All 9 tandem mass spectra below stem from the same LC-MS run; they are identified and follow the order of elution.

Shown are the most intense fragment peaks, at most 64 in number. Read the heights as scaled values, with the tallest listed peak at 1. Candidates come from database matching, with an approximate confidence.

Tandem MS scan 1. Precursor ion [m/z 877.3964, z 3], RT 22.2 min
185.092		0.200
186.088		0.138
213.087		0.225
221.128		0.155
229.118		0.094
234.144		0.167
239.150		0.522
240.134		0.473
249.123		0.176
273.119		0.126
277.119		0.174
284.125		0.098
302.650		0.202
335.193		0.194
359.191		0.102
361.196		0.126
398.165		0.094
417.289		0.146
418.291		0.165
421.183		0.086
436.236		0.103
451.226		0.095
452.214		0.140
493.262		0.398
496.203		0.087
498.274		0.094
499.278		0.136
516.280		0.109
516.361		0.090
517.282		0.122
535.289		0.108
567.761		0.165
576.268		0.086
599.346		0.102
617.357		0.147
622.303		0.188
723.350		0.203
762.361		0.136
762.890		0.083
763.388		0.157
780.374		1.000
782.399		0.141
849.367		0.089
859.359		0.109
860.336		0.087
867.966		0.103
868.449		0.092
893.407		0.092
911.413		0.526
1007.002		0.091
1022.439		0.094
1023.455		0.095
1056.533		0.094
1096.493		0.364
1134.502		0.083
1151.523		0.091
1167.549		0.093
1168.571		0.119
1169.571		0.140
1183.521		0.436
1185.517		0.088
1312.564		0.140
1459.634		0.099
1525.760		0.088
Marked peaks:
y8 780.374
y9 911.413
b2-H2O 239.150
b2-NH3 240.134
y12 1183.521
y5 493.262
y11 1096.493
internal-PD 213.087
y7 723.350
y6-H2O^2+ 302.650
internal-PD-CO 185.092
y3 335.193
y6 622.303
internal-TF 249.123
internal-FE 277.119
y2 234.144
internal-TF-CO 221.128
b4-NH3 452.214
y13 1312.564
internal-AN 186.088
y8-H2O 762.361
internal-SGQ 273.119
y4 436.236
y14 1459.634
internal-PDA 284.125
b4-H2O 451.226
y10-NH3 1022.439
internal-PDAN 398.165
y9-H2O 893.407
b11-H2O 1151.523
b8-NH3 849.367
internal-PDPDA 496.203
b11-H2O^2+ 576.268
Call: QKPDPDANTTTFESGQMGTEGTTSK picked at isotope +2, 98%
Elemental formula: C107H170N30O45S
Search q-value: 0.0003
Precursor neutral mass: 2629.167 Da (M+2 peak)

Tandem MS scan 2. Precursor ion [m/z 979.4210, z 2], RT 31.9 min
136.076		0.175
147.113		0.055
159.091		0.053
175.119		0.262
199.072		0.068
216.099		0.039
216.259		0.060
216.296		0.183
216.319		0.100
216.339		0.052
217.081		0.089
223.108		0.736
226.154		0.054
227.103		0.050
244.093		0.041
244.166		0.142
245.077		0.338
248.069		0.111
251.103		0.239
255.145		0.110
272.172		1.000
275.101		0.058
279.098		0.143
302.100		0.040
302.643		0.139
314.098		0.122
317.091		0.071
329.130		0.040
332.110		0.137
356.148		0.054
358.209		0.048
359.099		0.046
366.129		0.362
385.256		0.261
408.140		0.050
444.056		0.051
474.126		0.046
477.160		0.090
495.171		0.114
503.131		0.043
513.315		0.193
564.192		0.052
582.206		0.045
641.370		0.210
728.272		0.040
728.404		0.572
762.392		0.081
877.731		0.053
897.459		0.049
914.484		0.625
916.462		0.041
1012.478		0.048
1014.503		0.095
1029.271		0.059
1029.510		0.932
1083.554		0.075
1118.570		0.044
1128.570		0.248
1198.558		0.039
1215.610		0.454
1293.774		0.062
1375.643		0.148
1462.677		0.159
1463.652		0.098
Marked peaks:
y2 272.172
y8 1029.510
a2 223.108
y7 914.484
y6 728.404
y10 1215.610
b3 366.129
internal-DE 245.077
y1 175.119
y3 385.256
y9 1128.570
b2 251.103
y5 641.370
y4 513.315
immonium Y 136.076
y12 1462.677
y11 1375.643
internal-YD 279.098
internal-DES 332.110
internal-DES-H2O 314.098
b4 495.171
internal-SC(+57.02) 248.069
y2-NH3 255.145
b4-H2O 477.160
internal-ES 217.081
internal-ES-H2O 199.072
immonium W 159.091
b5-H2O 564.192
internal-YDE 408.140
y7-NH3 897.459
y8-NH3 1012.478
b5 582.206
internal-SQ 216.099
Call: SYDESC(+57.02)SVDWSQQLPR picked at isotope +1, 99%
Elemental formula: C82H121N23O31S
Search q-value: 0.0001
Precursor neutral mass: 1956.827 Da (M+1 peak)

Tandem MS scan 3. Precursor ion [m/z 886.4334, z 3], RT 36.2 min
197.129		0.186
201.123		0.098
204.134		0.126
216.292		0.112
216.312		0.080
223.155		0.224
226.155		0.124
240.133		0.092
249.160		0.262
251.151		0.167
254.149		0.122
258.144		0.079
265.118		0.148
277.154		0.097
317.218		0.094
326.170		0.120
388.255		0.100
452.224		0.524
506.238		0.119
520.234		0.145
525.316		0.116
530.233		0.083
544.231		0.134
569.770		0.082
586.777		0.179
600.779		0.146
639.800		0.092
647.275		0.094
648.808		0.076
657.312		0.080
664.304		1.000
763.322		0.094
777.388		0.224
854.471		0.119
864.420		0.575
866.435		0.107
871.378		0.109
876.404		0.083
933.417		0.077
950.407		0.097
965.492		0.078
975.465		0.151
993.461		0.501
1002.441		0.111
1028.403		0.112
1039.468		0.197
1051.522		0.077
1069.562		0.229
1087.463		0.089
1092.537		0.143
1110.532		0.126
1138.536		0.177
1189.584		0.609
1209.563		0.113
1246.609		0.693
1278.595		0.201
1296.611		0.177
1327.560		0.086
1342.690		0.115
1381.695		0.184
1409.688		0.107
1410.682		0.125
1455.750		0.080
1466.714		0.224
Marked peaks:
y5 664.304
y11 1246.609
y10 1189.584
y7 864.420
y3 452.224
y8 993.461
a2 249.160
y6 777.388
b13 1466.714
b11-H2O 1278.595
b8 1039.468
internal-PV 197.129
a12 1381.695
y10-NH3^2+ 586.777
b9 1138.536
b11 1296.611
y8-H2O 975.465
b8^2+ 520.234
y9 1092.537
a9 1110.532
b12 13C 1410.682
internal-GPV 254.149
internal-PVE 326.170
b10 1209.563
b6 871.378
b12 1409.688
internal-SI 201.123
b7-H2O 950.407
b2 277.154
y5-NH3 647.275
internal-VAS-H2O 240.133
b11-H2O^2+ 639.800
b9^2+ 569.770
internal-VAS 258.144
b11^2+ 648.808
Call: YLYDRC(+57.02)PAVASIGPVESLPDYNR picked at isotope +2, 99%
Elemental formula: C118H179N31O37S
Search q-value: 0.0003
Precursor neutral mass: 2656.278 Da (M+2 peak)

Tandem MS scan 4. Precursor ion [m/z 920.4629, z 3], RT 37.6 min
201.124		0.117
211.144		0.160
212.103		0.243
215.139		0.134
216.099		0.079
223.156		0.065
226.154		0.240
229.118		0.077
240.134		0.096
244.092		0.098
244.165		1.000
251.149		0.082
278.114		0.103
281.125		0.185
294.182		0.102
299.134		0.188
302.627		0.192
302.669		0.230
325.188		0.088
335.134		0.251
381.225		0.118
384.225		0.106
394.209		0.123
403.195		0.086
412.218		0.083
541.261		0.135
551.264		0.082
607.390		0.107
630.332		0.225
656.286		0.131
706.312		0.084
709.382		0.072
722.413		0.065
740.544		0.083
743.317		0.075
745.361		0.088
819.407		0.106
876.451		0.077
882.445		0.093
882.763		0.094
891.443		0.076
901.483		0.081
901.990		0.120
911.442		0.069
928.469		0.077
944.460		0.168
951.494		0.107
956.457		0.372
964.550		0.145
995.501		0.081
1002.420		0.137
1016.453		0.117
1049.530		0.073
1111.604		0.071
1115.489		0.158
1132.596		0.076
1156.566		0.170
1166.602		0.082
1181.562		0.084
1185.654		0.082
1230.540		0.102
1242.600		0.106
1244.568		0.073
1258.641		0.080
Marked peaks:
y2 244.165
internal-PGG 212.103
y2-H2O 226.154
internal-PGGS 299.134
b2 211.144
b11 1115.489
y8 964.550
internal-PGGSIE 541.261
b5-H2O 394.209
y3 381.225
b10 1016.453
y5 607.390
y16^2+ 951.494
a5 384.225
b4 325.188
b5 412.218
y10 1258.641
y9 1111.604
y6 722.413
Call: IPGGSIEDSC(+57.02)VLDGVM(+15.99)FNKDILHPK picked at isotope +2, 99%
Elemental formula: C120H193N31O39S2
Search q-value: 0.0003
Precursor neutral mass: 2758.367 Da (M+2 peak)

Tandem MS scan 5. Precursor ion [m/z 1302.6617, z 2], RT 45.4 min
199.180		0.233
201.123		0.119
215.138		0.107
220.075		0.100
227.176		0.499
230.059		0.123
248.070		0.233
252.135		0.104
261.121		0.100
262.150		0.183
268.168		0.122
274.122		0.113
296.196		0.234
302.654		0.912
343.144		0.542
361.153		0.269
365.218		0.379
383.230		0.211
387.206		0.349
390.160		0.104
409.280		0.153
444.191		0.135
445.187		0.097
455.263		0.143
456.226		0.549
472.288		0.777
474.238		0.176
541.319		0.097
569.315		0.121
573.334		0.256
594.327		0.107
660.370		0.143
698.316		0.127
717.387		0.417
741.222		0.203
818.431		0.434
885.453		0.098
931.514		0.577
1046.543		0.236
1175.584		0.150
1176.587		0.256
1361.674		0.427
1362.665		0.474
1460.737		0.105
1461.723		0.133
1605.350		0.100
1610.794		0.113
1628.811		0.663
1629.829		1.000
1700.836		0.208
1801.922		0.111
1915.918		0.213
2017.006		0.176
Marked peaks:
y4 472.288
y15 1628.811
y9 931.514
b4-H2O 456.226
internal-LC(+57.02)S-H2O 343.144
b2 227.176
y8 818.431
y12 1361.674
y7 717.387
b3 387.206
internal-LC(+57.02)S 361.153
y11 13C 1176.587
y5 573.334
y10 1046.543
a2 199.180
internal-C(+57.02)S 248.070
y2 262.150
b4 474.238
y11 1175.584
y4-NH3 455.263
y6 660.370
internal-PAVWED 698.316
internal-C(+57.02)S-H2O 230.059
b5-H2O 569.315
internal-SI 201.123
internal-LC(+57.02) 274.122
y15-H2O 1610.794
internal-IT 215.138
y13 1460.737
internal-C(+57.02)S-CO 220.075
b9-H2O 885.453
Call: LLC(+57.02)SITGGTAPAVWEDITGSTPLSR picked at isotope +2, 99%
Elemental formula: C113H184N30O38S
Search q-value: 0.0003
Precursor neutral mass: 2603.309 Da (M+2 peak)

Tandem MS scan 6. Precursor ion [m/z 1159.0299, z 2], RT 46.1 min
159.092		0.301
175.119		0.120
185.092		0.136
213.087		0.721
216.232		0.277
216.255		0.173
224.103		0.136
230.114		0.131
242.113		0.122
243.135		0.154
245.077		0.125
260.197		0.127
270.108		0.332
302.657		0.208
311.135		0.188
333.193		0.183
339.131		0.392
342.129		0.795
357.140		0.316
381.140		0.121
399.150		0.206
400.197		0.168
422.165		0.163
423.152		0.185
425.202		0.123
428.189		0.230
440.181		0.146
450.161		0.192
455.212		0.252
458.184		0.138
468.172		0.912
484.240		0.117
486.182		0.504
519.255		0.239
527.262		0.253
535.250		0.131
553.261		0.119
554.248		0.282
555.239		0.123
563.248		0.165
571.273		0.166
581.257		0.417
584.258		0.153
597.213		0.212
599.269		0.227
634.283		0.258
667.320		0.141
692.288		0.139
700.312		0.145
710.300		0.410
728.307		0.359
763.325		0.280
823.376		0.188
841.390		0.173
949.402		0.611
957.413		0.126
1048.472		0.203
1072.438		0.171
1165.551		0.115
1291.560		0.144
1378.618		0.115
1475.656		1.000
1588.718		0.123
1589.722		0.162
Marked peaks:
y12 1475.656
b5-H2O 468.172
internal-PDE 342.129
internal-PD 213.087
y7 949.402
b5 486.182
b6-H2O 581.257
b7-H2O 710.300
b4-H2O 339.131
b7 728.307
internal-GPD 270.108
b4 357.140
immonium W 159.092
y6 763.325
y5 634.283
internal-PSGWV 527.262
internal-PDEI 455.212
y4 519.255
internal-PSGW 428.189
b6 599.269
internal-GPDE 399.150
y8 1048.472
b8-H2O 823.376
y2 333.193
b8 841.390
a6 571.273
internal-EI 243.135
internal-PDEIE 584.258
a7 700.312
y10 1291.560
a5 458.184
internal-PS 185.092
b3-H2O 224.103
internal-DE 245.077
b3 242.113
y11 1378.618
Call: SGPDEIELPSGWVWEDDAWK picked at isotope +1, 99%
Elemental formula: C106H146N24O35
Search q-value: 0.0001
Precursor neutral mass: 2316.045 Da (M+1 peak)

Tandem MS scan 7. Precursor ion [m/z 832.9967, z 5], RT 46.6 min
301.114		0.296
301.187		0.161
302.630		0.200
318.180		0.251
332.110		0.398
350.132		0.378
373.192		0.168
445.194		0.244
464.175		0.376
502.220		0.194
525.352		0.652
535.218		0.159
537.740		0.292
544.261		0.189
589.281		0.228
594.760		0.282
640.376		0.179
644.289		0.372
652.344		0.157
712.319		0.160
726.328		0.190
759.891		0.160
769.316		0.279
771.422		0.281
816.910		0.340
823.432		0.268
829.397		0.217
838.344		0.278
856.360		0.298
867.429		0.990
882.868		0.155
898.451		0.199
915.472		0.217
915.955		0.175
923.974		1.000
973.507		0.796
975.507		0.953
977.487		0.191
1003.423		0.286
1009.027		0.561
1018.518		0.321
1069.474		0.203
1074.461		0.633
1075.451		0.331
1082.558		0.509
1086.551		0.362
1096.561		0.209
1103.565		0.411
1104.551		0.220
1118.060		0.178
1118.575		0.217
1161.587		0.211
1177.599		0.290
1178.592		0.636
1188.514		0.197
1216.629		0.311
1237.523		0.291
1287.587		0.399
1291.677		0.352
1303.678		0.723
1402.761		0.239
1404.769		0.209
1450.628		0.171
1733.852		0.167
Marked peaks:
y16^2+ 923.974
y15^2+ 867.429
y8 975.507
y17^2+ 973.507
y11 1303.678
y4 525.352
y18^2+ 1009.027
y19^2+ 1082.558
y9 1103.565
b12 1287.587
internal-TDD 332.110
internal-YGQD 464.175
b12^2+ 644.289
y9-NH3 1086.551
y14^2+ 816.910
y10 1216.629
internal-GQD 301.114
y6 771.422
internal-FAV 318.180
internal-LTDD 445.194
y12 1402.761
y16-NH3^2+ 915.472
y21^2+ 1161.587
b10 1069.474
y5 640.376
y20^2+ 1118.060
b13 1450.628
y15 1733.852
y11^2+ 652.344
Call: VNPSQTHSSMFAYGQDSSAFAVLTDDVSLQGFMDHLKK picked at isotope +2, 95%
Elemental formula: C182H276N48O60S2
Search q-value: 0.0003
Precursor neutral mass: 4159.947 Da (M+2 peak)

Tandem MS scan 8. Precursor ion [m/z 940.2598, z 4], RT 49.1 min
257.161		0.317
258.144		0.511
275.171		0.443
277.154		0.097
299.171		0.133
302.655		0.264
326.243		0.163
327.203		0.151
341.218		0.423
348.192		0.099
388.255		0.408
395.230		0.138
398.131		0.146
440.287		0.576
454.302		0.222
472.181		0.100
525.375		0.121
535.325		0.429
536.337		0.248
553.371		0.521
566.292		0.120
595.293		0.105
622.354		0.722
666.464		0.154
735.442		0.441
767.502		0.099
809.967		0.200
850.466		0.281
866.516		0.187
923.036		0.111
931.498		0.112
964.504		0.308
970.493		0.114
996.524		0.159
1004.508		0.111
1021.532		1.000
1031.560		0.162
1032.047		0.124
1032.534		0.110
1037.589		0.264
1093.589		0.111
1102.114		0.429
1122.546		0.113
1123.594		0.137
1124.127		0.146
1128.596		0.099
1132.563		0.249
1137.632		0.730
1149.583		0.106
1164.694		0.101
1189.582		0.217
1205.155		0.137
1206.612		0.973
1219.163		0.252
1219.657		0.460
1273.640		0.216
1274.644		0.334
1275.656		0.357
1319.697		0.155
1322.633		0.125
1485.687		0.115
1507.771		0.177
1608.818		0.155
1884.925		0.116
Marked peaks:
y9 1021.532
y11 1206.612
b21^2+ 1137.632
y5 622.354
b4 440.287
b5 553.371
y2-NH3 258.144
y33^3+ 1219.657
y2 275.171
y6 735.442
y4 535.325
b20^2+ 1102.114
internal-IIN 341.218
y3 388.255
y2-H2O 257.161
y8 964.504
y7 850.466
b19^2+ 1037.589
b22^2+ 1219.163
y10-NH3 1132.563
b5-NH3 536.337
internal-IINL 454.302
y11-NH3 1189.582
b15^2+ 809.967
b16^2+ 866.516
b3 326.243
y12 1319.697
b6 666.464
b31^3+ 1123.594
internal-LGQ 299.171
a5 525.375
y10-H2O^2+ 566.292
b26^3+ 931.498
y9-NH3 1004.508
b20-NH3^2+ 1093.589
y10 1149.583
y11-NH3^2+ 595.293
b11 1164.694
b7 767.502
internal-AYL 348.192
internal-YL 277.154
Call: VIINLLTGKPDGIFHILNDEAYLGQGNDLSFIQK picked at isotope +2, 99%
Elemental formula: C172H271N43O51
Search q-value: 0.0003
Precursor neutral mass: 3757.010 Da (M+2 peak)

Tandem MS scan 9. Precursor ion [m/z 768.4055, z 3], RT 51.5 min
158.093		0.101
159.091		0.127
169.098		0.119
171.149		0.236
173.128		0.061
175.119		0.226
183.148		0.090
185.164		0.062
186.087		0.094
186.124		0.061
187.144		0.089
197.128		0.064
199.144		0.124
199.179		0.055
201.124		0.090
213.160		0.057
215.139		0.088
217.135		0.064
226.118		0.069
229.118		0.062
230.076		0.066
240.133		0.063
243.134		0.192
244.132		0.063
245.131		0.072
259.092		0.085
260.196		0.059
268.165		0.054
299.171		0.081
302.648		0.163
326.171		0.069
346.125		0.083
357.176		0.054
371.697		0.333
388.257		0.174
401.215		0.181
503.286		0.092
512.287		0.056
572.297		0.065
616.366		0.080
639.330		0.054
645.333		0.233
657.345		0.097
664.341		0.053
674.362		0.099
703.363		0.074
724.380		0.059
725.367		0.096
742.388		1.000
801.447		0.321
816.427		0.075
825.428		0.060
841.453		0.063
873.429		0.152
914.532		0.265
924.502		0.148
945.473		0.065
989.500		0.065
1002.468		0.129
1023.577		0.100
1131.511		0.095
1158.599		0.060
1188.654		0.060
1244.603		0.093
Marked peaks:
y6 742.388
y6^2+ 371.697
a2 171.149
y5 645.333
y1 175.119
internal-LE 243.134
y3 401.215
b9-H2O 924.502
b2 199.144
y1-NH3 158.093
b10-H2O 1023.577
b6 657.345
y6-NH3 725.367
internal-VT 201.124
internal-LE-CO 215.139
internal-EE 259.092
internal-TED 346.125
internal-VL-CO 185.164
internal-DI 229.118
internal-VT-CO 173.128
y7-CH4SO 825.428
y6-H2O 724.380
internal-VL 213.160
b6-H2O 639.330
Call: VVTEDILATVLEEM(+15.99)PPFPER picked at isotope +2, 90%
Elemental formula: C103H165N23O34S
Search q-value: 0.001
Precursor neutral mass: 2302.195 Da (M+2 peak)

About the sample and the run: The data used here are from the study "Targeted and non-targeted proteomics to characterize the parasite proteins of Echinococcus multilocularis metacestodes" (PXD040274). The sample analysed here came from Echinococcus multilocularis. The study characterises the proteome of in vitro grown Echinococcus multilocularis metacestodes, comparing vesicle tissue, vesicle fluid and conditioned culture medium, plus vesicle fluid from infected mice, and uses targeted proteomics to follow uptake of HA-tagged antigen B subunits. The digestion used trypsin. Fragmented by HCD.